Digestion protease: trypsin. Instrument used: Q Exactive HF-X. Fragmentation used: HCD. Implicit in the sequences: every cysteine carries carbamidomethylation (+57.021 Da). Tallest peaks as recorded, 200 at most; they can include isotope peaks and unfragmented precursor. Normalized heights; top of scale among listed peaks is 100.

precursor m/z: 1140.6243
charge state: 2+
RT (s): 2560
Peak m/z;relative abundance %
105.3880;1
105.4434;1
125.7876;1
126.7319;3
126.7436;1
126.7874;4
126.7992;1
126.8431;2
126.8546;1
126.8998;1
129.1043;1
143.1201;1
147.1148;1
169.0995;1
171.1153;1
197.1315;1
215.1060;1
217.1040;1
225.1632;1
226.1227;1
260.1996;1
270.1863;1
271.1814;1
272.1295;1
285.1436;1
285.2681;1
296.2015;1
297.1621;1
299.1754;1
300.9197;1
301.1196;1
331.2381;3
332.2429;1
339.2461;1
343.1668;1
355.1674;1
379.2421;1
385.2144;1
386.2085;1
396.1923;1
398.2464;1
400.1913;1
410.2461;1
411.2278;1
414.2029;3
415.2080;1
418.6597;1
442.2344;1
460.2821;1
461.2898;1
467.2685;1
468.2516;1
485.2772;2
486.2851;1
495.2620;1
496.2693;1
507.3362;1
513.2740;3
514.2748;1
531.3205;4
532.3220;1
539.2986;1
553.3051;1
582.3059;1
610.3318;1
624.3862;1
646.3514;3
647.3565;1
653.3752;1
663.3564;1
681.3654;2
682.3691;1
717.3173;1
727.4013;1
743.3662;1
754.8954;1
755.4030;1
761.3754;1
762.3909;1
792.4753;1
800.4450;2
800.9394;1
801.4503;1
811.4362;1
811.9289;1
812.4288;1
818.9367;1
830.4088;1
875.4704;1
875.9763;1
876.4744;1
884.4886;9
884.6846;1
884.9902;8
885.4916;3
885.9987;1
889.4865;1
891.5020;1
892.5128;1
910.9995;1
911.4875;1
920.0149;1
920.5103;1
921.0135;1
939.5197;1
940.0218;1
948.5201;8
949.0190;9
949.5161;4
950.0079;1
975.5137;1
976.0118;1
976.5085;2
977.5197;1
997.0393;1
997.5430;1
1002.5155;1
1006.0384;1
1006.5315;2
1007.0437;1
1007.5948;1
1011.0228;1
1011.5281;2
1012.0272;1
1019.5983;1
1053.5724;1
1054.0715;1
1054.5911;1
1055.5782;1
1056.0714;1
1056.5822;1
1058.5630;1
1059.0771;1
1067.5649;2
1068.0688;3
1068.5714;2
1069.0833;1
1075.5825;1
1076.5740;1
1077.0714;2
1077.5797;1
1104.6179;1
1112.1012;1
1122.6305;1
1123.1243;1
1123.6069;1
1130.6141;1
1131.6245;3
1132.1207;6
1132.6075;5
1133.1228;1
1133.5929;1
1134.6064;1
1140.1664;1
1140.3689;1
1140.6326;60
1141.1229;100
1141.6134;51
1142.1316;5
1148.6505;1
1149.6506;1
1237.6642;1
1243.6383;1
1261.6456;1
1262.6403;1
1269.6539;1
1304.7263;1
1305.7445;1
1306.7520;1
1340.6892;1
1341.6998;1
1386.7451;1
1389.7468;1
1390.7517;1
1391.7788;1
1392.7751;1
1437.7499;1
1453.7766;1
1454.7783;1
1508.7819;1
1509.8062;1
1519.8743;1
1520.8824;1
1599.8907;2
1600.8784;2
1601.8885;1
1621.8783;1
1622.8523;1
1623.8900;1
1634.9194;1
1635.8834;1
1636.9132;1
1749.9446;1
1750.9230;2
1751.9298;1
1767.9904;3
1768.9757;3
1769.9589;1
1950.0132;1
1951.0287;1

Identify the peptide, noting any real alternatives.
1. GLVDGAPAPIKEGVSKDDAEALK (very high, 99%)

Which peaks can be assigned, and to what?
147.1148	y1
260.1996	y2
331.2381	y3
460.2821	y4
531.3205	y5
646.3514	y6
761.3754	y7
889.4865	y8
976.5085	y9
1075.5825	y10
1132.6075	y11
1261.6456	y12
1389.7468	y13
1599.8907	y15
800.4450	y15^2
1767.9904	y17
884.4886	y17^2
920.0149	y18^2
948.5201	y19^2
1006.0384	y20^2
1055.5782	y21^2
1112.1012	y22^2
171.1153	b2
270.1863	b3
385.2144	b4
442.2344	b5
513.2740	b6
610.3318	b7
681.3654	b8
891.5020	b10
1019.5983	b11
1148.6505	b12
1304.7263	b14
1391.7788	b15
1519.8743	b16
1634.9194	b17
875.4704	b18^2
910.9995	b19^2
1950.0132	b20
975.5137	b20^2
1011.0228	b21^2
1067.5649	b22^2
129.1043	y1-18
743.3662	y7-18
1058.5630	y10-17
1243.6383	y12-18
1749.9446	y17-18
1750.9230	y17-17
911.4875	y18-17^2
939.5197	y19-18^2
940.0218	y19-17^2
997.0393	y20-18^2
495.2620	b6-18
663.3564	b8-18
1002.5155	b21-17^2
143.1201	a2
485.2772	a6
653.3752	a8
1131.6245	precursor-18^2
1132.1207	precursor-17^2
169.0995	AP internal
215.1060	VD internal
226.1227	GAP internal
272.1295	VDG internal
297.1621	GAPA internal
339.2461	PIK internal
343.1668	VDGA internal
379.2421	PAPI internal
507.3362	PAPIK internal
332.2429	y3 isotope
461.2898	y4 isotope
486.2851	a6 isotope
496.2693	b6-18 isotope
514.2748	b6 isotope
532.3220	y5 isotope
647.3565	y6 isotope
682.3691	b8 isotope
800.9394	y15^2 isotope
875.9763	b18^2 isotope
876.4744	b18^2 2nd isotope
884.9902	y17^2 isotope
885.4916	y17^2 2nd isotope
885.9987	y17^2 3rd isotope
892.5128	b10 isotope
920.5103	y18^2 isotope
921.0135	y18^2 2nd isotope
949.0190	y19^2 isotope
949.5161	y19^2 2nd isotope
976.0118	b20^2 isotope
977.5197	y9 isotope
997.5430	y20-18^2 isotope
1006.5315	y20^2 isotope
1011.5281	b21^2 isotope
1012.0272	b21^2 2nd isotope
1056.0714	y21^2 isotope
1056.5822	y21^2 2nd isotope
1068.0688	b22^2 isotope
1068.5714	b22^2 2nd isotope
1149.6506	b12 isotope
1262.6403	y12 isotope
1390.7517	y13 isotope
1392.7751	b15 isotope
1520.8824	b16 isotope
1751.9298	y17-17 isotope
1951.0287	b20 isotope

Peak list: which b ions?
b2, b3, b4, b5, b6, b7, b8, b10, b11, b12, b14, b15, b16, b17, b18, b19, b20, b21 and b22.

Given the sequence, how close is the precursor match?
Against the calculated m/z of 1140.6077, the error is +14.5 ppm.

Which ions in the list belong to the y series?
y1, y2, y3, y4, y5, y6, y7, y8, y9, y10, y11, y12, y13, y15, y17, y18, y19, y20, y21 and y22.

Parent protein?
Large ribosomal subunit protein bL12 (rplL, A0AAW9K7U4, Carnobacterium maltaromaticum), residues 86 to 108.